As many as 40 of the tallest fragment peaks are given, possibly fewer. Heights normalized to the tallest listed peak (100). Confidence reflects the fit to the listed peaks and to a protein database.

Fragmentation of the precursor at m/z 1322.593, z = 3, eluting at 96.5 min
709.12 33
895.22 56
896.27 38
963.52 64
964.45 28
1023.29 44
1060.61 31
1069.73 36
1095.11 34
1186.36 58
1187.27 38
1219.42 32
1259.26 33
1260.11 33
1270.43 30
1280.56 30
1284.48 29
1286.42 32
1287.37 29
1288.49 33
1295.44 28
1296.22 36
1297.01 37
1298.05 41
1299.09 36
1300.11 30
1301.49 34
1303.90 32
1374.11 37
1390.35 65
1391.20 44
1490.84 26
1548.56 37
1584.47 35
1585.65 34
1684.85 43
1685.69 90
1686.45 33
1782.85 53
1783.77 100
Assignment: ATEVPVSWDSFNNGDC[Carbamidomethyl]FILDLGNNIYQWC[Carbamidomethyl]GSGSNK with an M+1 precursor - 0.60; or ATEVPVSWDSFNN[Deamidated]GDC[Carbamidomethyl]FILDLGNNIYQWC[Carbamidomethyl]GSGSNK - 0.25
Precursor neutral mass: 3964.757 Da (M+1 peak)
Peak identities, assuming the first: {"y7": 709.12, "y8": 895.22, "y8 isotope": 896.27, "y17²⁺": 963.52, "y9": 1023.29, "y10": 1186.36, "y10 isotope": 1187.27, "b11 or b22²⁺": 1219.42, "y22²⁺": 1259.26, "b25²⁺": 1390.35, "y26²⁺": 1490.84, "y27²⁺": 1548.56, "y14": 1584.47, "y14 isotope": 1585.65, "y29²⁺": 1684.85, "y31²⁺": 1782.85}

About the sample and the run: The proteins underwent trypsin digestion. Ion dissociation was performed by CID. Fragment tolerance: 0.5 m/z.